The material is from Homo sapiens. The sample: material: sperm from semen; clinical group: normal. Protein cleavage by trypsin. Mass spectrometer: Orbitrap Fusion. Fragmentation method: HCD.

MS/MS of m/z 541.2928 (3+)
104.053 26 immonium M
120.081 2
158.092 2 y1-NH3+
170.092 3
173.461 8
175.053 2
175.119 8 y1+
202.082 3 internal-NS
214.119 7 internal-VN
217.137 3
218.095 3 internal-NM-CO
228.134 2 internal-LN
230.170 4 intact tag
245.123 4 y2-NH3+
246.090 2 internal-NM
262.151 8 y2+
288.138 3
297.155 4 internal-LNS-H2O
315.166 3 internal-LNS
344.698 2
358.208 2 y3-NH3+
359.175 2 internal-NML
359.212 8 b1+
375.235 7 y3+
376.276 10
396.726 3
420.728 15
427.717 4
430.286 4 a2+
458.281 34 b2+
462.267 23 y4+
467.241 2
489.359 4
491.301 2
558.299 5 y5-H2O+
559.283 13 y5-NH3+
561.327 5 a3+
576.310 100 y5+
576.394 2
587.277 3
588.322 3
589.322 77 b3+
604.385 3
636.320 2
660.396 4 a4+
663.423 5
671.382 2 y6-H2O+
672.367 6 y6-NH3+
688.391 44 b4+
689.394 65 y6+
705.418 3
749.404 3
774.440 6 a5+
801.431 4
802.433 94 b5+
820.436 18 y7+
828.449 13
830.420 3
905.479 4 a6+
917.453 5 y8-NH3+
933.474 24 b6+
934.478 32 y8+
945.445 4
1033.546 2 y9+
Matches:
  (tmt)-EVMVNMLNSLSR, probability 99%
PTMs: a TMT 6/10/11-plex tag on the N-terminus
Calculated monoisotopic mass: 1620.8530 Da
Error: +2.2 ppm
Matched intensity: 86%
Source protein: Sperm microtubule inner protein 6 (SPMIP6, Q8NCR6)
Measured neutral mass: 1620.857 Da
Stretches of unproven order: none